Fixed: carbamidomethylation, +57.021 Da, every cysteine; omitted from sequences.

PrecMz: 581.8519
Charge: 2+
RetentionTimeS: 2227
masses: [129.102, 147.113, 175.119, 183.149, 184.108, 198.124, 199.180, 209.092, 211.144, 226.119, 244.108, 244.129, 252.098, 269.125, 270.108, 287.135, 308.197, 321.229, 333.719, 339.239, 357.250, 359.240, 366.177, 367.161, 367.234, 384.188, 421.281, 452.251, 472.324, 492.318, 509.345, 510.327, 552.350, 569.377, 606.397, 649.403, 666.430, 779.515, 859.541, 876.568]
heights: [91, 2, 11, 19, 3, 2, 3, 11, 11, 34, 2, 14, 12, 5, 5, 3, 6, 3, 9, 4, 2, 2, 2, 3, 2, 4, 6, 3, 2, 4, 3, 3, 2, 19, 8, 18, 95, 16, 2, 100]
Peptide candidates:
1) [Carbamyl]-DKPLPPLLAR | 99%
Mods: carbamylation on the N-terminus
Molecular formula: C53H91N15O14
Theoretical neutral mass: 1161.6870 Da
Error: +1.9 ppm
Share of listed intensity explained: 64%
Cleavages seen: 7 of 9
Fragment matches: 876.568 is y8; 666.430 is y6; 569.377 is y5; 183.149 is int(PL-CO); 649.403 is y6-NH3; 779.515 is y7; 175.119 is y1; 211.144 is int(PL); 333.719 is y6++; 308.197 is int(PLP); 421.281 is int(LPPL); 269.125 is b2-H2O; 270.108 is b2-NH3; 492.318 is int(PPLLA); 384.188 is b3; 339.239 is int(KPL); 287.135 is b2; 367.161 is b3-NH3; 859.541 is y8-NH3; 359.240 is y3; 552.350 is y5-NH3; 472.324 is y4; 366.177 is b3-H2O

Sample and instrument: The biological source of the sample is Homo sapiens. The sample: clinical group: histologically normal; time: adult; material: CD4+ T cells; extract: basic reversed-phase peptide fractionation; method: basic reversed-phase fractionation, LTQ Orbitrap Velos; fraction: 21. The peptides come from proteins digested with trypsin. Fragmentation: HCD.